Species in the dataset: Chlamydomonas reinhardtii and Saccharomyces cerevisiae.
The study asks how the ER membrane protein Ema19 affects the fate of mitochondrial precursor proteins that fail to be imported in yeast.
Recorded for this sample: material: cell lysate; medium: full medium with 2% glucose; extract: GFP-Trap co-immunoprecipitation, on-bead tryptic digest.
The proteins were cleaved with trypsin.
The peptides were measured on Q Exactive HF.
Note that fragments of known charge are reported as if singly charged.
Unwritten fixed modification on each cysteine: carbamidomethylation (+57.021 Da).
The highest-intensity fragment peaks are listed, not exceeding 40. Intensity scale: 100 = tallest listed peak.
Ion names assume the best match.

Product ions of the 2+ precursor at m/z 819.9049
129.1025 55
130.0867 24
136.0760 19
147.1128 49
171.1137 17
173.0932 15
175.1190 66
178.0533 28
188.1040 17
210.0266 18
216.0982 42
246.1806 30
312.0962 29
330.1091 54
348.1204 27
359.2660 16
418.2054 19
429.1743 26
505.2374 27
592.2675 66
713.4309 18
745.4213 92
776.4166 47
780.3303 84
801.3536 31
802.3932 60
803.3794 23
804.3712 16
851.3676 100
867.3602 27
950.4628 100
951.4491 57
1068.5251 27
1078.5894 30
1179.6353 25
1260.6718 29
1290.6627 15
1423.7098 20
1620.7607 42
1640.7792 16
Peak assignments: y1 147.11 | y2 246.18 | y3 359.27 | y9 1078.59 | y10 1179.64 | y12 1423.71 | b2 216.10 | y1-18 129.10 | y1-17 130.09 | y11-18 1290.66 | a2 188.10 | Y immonium 136.08
Possible identities:
1. NTDETKGENYQLVK: 0.90
Modified residues: none | Molecular formula: C69H111N19O27 | Theoretical neutral mass: 1637.7897 Da | Bond coverage: 6 of 13 | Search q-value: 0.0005 | Protein: Fatty acid synthase subunit alpha (FAS2, P19097)